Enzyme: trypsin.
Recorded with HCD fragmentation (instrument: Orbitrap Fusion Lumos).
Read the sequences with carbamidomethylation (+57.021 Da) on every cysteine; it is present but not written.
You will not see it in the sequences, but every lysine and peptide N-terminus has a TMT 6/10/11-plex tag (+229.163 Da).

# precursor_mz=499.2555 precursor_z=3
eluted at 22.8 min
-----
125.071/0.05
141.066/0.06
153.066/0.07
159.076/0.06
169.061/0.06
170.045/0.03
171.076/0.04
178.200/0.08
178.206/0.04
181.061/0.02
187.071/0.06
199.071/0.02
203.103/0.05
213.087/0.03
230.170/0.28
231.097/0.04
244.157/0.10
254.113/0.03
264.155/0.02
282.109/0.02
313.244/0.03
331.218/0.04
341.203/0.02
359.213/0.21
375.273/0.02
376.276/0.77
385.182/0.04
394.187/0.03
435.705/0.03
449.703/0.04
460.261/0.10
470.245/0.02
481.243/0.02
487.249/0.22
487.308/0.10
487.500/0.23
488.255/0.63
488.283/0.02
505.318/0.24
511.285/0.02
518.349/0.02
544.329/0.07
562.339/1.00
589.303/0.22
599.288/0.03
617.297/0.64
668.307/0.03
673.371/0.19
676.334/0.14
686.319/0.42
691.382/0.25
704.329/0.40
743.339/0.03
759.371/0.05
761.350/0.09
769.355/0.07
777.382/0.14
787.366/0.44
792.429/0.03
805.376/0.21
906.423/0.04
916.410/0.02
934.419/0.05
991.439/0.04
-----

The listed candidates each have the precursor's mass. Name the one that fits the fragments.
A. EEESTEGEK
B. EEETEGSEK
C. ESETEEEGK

(A)
Tally of matched b and y ions: 12 for A, 6 for B and 7 for C.

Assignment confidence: firm, 99%
Fragment annotation: y1+ +K 376.276 | y2+ +E 505.318 | y3+ +G 562.339 | y4+ +E 691.382 | y5+ +T 792.429 | b1+ +E 359.213 | b2+ +E 488.255 | b3+ +E 617.297 | b4+ +S 704.329 | b5+ +T 805.376 | b6+ +E 934.419 | b7+ +G 991.439 | y2-H2O+ 487.308 | y2-H2O++ 244.157 | y3-H2O+ 544.329 | y4-H2O+ 673.371 | b2-H2O+ 470.245 | b3-H2O+ 599.288 | b4-H2O+ 686.319 | b5-H2O+ 787.366 | b6-H2O+ 916.410 | a1+ 331.218 | a2+ 460.261 | a3+ 589.303 | a4+ 676.334 | a5+ 777.382 | a6+ 906.423 | int(EG-CO) 159.076 | int(EG-H2O) 169.061 | int(EG) 187.071 | int(TE-CO) 203.103 | int(TE-H2O) 213.087 | int(TE) 231.097 | tag ion 230.170